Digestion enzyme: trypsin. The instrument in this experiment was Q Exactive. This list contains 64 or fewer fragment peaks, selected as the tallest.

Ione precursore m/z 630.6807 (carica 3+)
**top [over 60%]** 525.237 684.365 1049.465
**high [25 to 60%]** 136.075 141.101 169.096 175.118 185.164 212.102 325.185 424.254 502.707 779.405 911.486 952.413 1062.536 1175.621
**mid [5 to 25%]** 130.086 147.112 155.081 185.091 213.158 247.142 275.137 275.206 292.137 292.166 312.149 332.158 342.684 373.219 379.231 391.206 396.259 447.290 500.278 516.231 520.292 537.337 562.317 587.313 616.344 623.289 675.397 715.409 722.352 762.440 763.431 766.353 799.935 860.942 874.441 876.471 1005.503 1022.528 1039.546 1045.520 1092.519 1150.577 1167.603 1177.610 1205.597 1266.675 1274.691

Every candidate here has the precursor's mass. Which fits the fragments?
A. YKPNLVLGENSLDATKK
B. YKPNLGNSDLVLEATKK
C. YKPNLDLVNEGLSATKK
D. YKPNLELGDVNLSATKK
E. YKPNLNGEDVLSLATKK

Choose A, YKPNLVLGENSLDATKK. Ion matches (b and y): 14 for A, 8 for B, 7 for C, 7 for D and 7 for E.

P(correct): 99%
Peak identities:
- y1-NH3+, 130.086
- imm Y, 136.075
- y1+, 147.112
- b2-NH3+, 275.137
- y2+, 275.206
- b2+, 292.166
- internal PNL, 325.185
- internal PNLV, 424.254
- y4+, 447.290
- internal PNLVL, 537.337
- y5+, 562.317
- b5+, 616.344
- y6+, 675.397
- b6+, 715.409
- y7+, 762.440
- y15++, 799.935
- y8+, 876.471
- y10-NH3+, 1045.520
- y10+, 1062.536
- y11+, 1175.621
- y12+, 1274.691